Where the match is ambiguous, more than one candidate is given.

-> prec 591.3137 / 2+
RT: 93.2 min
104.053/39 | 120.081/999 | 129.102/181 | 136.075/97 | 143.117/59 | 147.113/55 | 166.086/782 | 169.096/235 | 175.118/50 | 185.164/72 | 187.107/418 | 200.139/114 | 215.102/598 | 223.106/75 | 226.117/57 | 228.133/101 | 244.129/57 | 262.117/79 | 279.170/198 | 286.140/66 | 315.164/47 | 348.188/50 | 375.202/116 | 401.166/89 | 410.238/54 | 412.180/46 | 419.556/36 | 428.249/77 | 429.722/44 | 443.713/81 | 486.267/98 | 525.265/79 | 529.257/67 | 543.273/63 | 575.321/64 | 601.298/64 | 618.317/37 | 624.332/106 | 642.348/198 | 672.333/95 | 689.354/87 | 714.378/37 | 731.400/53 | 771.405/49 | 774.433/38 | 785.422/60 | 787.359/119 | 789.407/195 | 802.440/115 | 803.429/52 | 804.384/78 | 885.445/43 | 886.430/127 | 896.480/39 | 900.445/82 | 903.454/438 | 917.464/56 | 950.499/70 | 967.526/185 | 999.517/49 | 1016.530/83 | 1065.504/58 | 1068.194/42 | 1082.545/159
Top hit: VDADKLFNLF [near certain, 99%]
Error: +0.0 ppm; Share of listed intensity explained: 69%; Bonds covered: 9 of 9; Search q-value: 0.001; Neutral mass: 1180.613 Da; Cleavage: one end was not made by the enzyme; Order taken from the database: none
Fragment annotation: 120.081 -> imm. F, 166.086 -> y1, 215.102 -> b2, 903.454 -> b8, 187.107 -> a2, 642.348 -> b6, 279.170 -> y2, 789.407 -> b7, 967.526 -> y8, 1082.545 -> y9, 886.430 -> b8-NH3, 375.202 -> y3-H2O, 200.139 -> int NL-CO, 624.332 -> b6-H2O, 228.133 -> int NL, 401.166 -> b4, 1016.530 -> b9, 443.713 -> b8-NH3^2, 262.117 -> int FN, 428.249 -> int ADKL, 950.499 -> y8-NH3, 529.257 -> b5, 286.140 -> b3, 244.129 -> int DK, 771.405 -> b7-H2O, 999.517 -> b9-NH3, 315.164 -> int ADK, 885.445 -> b8-H2O, 896.480 -> y7

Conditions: This sample is of Marchantia polymorpha origin. Sample details: run type: fraction series; material: thallus with rhizoids; pooled conditions: Tak-1, Tak-2, Mpfer-1, Mpmri-1; extract: strong cation exchange fractionation; fraction: SCX fraction 7. Digestion of the proteins employed trypsin. MS instrument: Q Exactive Plus | fragmentation: HCD.